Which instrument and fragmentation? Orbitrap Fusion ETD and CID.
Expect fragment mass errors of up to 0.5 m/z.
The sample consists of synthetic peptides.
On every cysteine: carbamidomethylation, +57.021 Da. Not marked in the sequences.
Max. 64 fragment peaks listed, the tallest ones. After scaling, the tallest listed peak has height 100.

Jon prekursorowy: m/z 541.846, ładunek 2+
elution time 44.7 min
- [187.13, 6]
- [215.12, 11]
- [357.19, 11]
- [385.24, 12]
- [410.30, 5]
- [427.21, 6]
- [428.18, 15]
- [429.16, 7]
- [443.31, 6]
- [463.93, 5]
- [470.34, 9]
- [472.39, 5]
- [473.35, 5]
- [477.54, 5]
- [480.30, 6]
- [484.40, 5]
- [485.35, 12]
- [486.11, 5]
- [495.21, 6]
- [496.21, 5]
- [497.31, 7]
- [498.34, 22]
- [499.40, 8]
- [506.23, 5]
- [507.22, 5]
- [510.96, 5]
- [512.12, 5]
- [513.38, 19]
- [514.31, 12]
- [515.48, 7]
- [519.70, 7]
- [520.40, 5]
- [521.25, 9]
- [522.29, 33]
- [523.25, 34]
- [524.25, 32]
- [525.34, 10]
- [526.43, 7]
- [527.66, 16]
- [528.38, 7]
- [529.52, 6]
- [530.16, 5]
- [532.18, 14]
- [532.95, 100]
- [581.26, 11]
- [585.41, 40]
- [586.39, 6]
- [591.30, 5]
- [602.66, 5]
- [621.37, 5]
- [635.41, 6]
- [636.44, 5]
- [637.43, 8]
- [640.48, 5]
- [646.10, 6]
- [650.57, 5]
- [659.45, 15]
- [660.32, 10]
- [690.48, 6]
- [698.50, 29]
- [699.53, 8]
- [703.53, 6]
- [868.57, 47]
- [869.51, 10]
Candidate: LTVALATLLAP
Probability correct: 30%
Also possible: LTGLVTVLGPL, 10%
More than one sequence is compatible with the scan.
Peak labels under the best match: y5 514.31 | y6 585.41 | y7 698.50 | y9 868.57 | b2 215.12 | b4 385.24 | b5 498.34 | b5-H2O 480.30 | a4 357.19 | a5 470.34 | p-H2O(2+) 532.95 | b5 M+1 499.40 | y6 M+1 586.39 | y7 M+1 699.53 | y9 M+1 869.51